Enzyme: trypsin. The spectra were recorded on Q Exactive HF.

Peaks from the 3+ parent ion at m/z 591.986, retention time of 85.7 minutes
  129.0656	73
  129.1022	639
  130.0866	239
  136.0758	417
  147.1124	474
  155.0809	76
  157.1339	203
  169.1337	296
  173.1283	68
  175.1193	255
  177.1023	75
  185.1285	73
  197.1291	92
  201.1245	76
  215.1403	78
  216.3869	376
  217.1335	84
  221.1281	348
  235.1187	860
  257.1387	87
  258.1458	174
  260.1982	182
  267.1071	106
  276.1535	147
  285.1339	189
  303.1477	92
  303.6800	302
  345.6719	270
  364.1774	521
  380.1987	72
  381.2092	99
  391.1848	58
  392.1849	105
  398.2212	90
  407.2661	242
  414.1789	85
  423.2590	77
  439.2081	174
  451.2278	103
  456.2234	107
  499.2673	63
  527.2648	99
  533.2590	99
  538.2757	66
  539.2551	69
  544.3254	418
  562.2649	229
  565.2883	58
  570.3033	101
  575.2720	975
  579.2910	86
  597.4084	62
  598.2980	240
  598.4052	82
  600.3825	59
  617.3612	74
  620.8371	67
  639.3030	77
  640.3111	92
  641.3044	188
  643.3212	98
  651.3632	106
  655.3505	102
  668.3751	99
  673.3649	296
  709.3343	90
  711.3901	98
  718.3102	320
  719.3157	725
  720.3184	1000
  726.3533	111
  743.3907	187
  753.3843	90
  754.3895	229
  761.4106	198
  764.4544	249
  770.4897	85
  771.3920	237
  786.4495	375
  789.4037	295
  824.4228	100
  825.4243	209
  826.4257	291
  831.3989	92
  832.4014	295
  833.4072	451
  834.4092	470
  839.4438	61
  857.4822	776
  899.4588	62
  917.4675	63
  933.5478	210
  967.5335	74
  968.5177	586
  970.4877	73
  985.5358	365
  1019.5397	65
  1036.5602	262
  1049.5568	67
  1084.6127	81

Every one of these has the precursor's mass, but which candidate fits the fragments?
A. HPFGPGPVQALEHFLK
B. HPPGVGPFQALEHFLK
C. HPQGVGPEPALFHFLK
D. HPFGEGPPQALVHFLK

The answer is A. Matches (b and y ions) = 15 for A, 11 for B, 6 for C and 7 for D.

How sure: 99%
Interpreted peaks:
* 147.1124 = y1 +K
* 260.1982 = y2 +L
* 407.2661 = y3 +F
* 544.3254 = y4 +H
* 673.3649 = y5 +E
* 786.4495 = y6 +L
* 857.4822 = y7 +A
* 985.5358 = y8 +Q
* 1084.6127 = y9 +V
* 668.3751 = y12 2+ +PGP
* 235.1187 = b2 +HP
* 439.2081 = b4 +FG
* 345.6719 = b7 2+ +PGP
* 789.4037 = b8 +V
* 917.4675 = b9 +Q
* 129.1022 = y1-H2O
* 130.0866 = y1-NH3
* 655.3505 = y5-H2O
* 967.5335 = y8-H2O
* 968.5177 = y8-NH3
* 761.4106 = y14-H2O 2+
* 364.1774 = b3-H2O
* 575.2720 = b6-H2O
* 771.3920 = b8-H2O
* 899.4588 = b9-H2O
* 970.4877 = b10-H2O
* 398.2212 = int(HFL)
* 414.1789 = int(EHF)
* 451.2278 = int(ALEH)
* 456.2234 = int(PFGPG)